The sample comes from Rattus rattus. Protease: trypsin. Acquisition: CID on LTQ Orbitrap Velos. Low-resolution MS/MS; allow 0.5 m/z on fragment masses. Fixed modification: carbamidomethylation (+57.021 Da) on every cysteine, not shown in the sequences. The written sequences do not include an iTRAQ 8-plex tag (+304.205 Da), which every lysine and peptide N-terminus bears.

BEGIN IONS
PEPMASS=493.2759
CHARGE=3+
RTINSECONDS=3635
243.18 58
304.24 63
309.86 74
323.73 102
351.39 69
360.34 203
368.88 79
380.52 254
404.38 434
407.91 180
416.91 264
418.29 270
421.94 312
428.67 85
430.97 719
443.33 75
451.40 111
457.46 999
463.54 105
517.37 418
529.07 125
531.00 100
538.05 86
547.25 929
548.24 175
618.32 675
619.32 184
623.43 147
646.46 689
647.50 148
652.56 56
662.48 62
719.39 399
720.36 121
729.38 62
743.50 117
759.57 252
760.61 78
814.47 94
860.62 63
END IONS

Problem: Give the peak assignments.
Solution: 304.24 y(2) +ER | 418.29 y(3) +N | 547.25 y(4) +E | 618.32 y(5) +A | 309.86 y(5)²⁺ | 719.39 y(6) +T | 360.34 y(6)²⁺ | 416.91 y(7)²⁺ +L | 538.05 y(9)²⁺ +LE | 404.38 b(1) +V | 517.37 b(2) +L | 646.46 b(3) +E | 323.73 b(3)²⁺ | 759.57 b(4) +L | 380.52 b(4)²⁺ | 860.62 b(5) +T | 430.97 b(5)²⁺ | 531.00 b(7)²⁺ +AE | 652.56 b(9)²⁺ +NE | 351.39 y(6)-H2O²⁺ | 814.47 y(7)-H2O | 407.91 y(7)-H2O²⁺ | 421.94 b(5)-H2O²⁺ | 457.46 b(6)-H2O²⁺ | 548.24 y(4) 13C | 619.32 y(5) 13C | 647.50 b(3) 13C | 720.36 y(6) 13C | 760.61 b(4) 13C

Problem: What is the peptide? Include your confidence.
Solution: {"VLELTAENER": "99%"}

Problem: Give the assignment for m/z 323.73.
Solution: The annotation at m/z 323.73 is b(3)²⁺, which stands for the first 3 residues (VLE), charge 2+.

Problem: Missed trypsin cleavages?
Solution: The peptide contains none.